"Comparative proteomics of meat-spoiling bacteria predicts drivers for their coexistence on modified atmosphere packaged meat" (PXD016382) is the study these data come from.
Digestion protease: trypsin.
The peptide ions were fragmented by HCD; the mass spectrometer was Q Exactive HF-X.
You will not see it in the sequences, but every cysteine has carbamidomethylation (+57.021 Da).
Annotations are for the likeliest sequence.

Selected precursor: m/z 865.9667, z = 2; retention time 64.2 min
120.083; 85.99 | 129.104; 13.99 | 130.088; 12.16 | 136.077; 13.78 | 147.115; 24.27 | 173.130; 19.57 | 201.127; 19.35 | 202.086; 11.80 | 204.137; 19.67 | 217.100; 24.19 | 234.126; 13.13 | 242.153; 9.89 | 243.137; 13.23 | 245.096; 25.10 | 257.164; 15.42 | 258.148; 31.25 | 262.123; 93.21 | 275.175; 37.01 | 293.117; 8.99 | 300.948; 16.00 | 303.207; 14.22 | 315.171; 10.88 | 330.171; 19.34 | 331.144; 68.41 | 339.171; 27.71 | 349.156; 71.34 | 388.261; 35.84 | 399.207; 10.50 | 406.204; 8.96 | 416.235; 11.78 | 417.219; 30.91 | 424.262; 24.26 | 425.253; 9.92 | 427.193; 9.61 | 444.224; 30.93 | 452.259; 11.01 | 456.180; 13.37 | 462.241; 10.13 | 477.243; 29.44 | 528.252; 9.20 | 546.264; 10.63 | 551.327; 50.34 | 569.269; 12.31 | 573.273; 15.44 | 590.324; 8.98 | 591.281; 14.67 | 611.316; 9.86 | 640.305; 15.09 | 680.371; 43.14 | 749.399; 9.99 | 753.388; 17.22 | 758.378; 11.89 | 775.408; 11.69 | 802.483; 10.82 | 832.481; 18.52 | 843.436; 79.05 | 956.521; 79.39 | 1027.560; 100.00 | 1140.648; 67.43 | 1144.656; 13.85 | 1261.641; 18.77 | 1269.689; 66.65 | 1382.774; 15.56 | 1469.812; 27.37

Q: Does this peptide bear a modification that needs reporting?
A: No, nothing to report.

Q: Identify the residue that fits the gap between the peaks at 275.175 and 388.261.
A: The gap comes to 113.086. The residue that fits is leucine or isoleucine (L/I), residue mass 113.084.

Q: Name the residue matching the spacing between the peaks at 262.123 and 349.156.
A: The peaks are 87.033 apart, matching serine (S) with residue mass 87.032.

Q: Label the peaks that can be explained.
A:
147.12: y1
275.18: y2
388.26: y3
551.33: y4
680.37: y5
843.44: y6
956.52: y7
1027.56: y8
1140.65: y9
1269.69: y10
1382.77: y11
1469.81: y12
262.12: b2
349.16: b3
462.24: b4
591.28: b5
775.41: b7
129.10: y1-H2O
130.09: y1-NH3
257.16: y2-H2O
258.15: y2-NH3
245.10: b2-NH3
331.14: b3-H2O
573.27: b5-H2O
758.38: b7-NH3
234.13: a2
173.13: internal SL-CO
201.13: internal SL
202.09: internal NS
242.15: internal IQ
243.14: internal LE
293.12: internal YE
315.17: internal NSL
330.17: internal SLE
406.20: internal LYE
456.18: internal YEY
477.24: internal ALYE
569.27: internal LYEY
120.08: imm F
136.08: imm Y

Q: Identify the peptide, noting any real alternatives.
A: {"FNSLELALYEYIQK": "confident, 99%"}

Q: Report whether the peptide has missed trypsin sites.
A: Missed sites: 0.

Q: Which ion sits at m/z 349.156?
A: m/z 349.156: b3, the first 3 residues (FNS), charge 1+.

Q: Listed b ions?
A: b2, b3, b4, b5 and b7.

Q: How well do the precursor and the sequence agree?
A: The m/z should be 865.9536 in theory, so the error is +15.1 ppm.